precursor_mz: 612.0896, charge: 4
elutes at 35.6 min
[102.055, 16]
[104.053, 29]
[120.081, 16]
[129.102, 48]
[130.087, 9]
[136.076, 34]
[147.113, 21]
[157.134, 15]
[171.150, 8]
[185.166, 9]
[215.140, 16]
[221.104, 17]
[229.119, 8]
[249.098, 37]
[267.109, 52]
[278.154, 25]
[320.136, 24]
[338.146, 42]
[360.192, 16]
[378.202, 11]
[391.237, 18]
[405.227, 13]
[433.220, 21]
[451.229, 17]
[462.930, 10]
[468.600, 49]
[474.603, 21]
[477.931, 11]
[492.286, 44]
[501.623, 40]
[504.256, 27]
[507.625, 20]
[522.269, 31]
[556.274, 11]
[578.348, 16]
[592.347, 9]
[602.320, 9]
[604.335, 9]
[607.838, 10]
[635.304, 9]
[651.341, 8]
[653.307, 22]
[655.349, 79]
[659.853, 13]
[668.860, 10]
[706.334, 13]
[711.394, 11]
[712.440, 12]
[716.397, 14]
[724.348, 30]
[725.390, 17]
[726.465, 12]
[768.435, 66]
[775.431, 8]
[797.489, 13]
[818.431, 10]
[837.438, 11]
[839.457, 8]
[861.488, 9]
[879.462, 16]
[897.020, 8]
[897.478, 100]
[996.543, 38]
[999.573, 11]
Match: EHAIAMALKKNELVELYTLMK
Assignment confidence: 0.50
Not ruled out: EHAIAMALKKNELVEIYTLMK (0.50)
Interpreted peaks (best match):
| m/z | ion |
|---|---|
| 102.055 | a1+ |
| 104.053 | M immonium |
| 129.102 | y1-H2O+ |
| 130.087 | y1-NH3+ |
| 136.076 | Y immonium |
| 147.113 | y1+ |
| 215.140 | int TL |
| 229.119 | int VE |
| 249.098 | b2-H2O+ |
| 267.109 | b2+ |
| 278.154 | y2+ |
| 320.136 | b3-H2O+ |
| 338.146 | b3+ |
| 360.192 | int LYT-H2O |
| 378.202 | int LYT |
| 391.237 | y3+ |
| 433.220 | b4-H2O+ |
| 451.229 | b4+ |
| 492.286 | y4+ |
| 504.256 | b5-H2O+ |
| 522.269 | b5+ |
| 604.335 | b11++ |
| 607.838 | precursor-NH3++++ |
| 635.304 | b6-H2O+ |
| 653.307 | b6+ |
| 655.349 | y5+ |
| 659.853 | b12-H2O++ |
| 668.860 | b12++ |
| 706.334 | b7-H2O+ |
| 716.397 | b13-H2O++ |
| 724.348 | b7+ |
| 725.390 | b13++ |
| 768.435 | y6+ |
| 837.438 | b8+ |
| 839.457 | b15++ |
| 861.488 | y14++ |
| 879.462 | y7-H2O+ |
| 897.020 | y15++ |
| 897.478 | y7+ |
| 996.543 | y8+ |

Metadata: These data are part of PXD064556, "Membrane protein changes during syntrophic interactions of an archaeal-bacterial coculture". Organisms in this study: Nitratidesulfovibrio vulgaris str. Hildenborough and Methanococcus maripaludis S2. Peptides were generated by digestion with trypsin. Fragment spectra were generated by HCD and measured on Orbitrap Exploris 480.